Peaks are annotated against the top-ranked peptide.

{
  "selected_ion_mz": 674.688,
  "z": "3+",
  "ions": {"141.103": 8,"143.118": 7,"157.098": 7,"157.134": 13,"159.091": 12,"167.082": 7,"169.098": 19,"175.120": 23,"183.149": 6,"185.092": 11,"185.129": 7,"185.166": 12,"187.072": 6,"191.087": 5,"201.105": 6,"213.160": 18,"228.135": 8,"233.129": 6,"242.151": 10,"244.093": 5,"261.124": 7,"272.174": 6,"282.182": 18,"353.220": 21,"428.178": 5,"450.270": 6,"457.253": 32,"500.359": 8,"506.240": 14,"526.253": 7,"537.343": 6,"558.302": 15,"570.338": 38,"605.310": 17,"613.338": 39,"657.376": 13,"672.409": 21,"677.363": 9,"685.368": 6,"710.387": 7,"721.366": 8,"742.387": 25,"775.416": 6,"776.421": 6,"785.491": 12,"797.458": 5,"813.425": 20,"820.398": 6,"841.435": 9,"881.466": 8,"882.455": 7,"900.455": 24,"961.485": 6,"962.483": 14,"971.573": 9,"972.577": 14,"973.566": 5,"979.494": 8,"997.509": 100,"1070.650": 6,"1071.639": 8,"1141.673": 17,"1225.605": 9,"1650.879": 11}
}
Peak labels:
175.120 y1 +R
457.253 y4 +PAN
570.338 y5 +L
685.368 y6 +D
742.387 y7 +G
813.425 y8 +A
900.455 y9 +S
997.509 y10 +P
1225.605 y12 +PM
185.129 b2 +AL
282.182 b3 +P
353.220 b4 +A
537.343 b6 +IA
797.458 b8 +PY
979.494 y10-H2O
157.134 a2
141.103 PA-CO internal
157.098 PS-CO internal
167.082 PS-H2O internal
169.098 PA internal
185.092 PS internal
233.129 PY-CO internal
244.093 AGD internal
261.124 PY internal
428.178 PSAGD internal
450.270 PAIAP internal
613.338 PAIAPY internal
Top hit: ALPAIAPYPMPSAGDLPANR (0.99)
Formula: C91H144N24O26S
Calculated monoisotopic mass: 2021.0404 Da
Backbone bonds with an ion: 13 of 19
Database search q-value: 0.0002
From protein: Isochorismatase (dhbB3, A0ABY3YYD0)
Location: 2-21
Precursor neutral mass: 2021.042 Da
Residues whose order the peaks leave open: A1-L2, I5-A6, P7-Y8, P9-M10, P17-N19

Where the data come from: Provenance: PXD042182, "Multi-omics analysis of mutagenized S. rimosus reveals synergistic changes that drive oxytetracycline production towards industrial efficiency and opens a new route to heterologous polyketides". Source organism: Streptomyces rimosus subsp. rimosus. Experimental condition: material: cells. The protease here was trypsin. The instrument used was Q Exactive HF. Processing: isotope clusters collapsed and converted to charge 1; other peaks left as measured.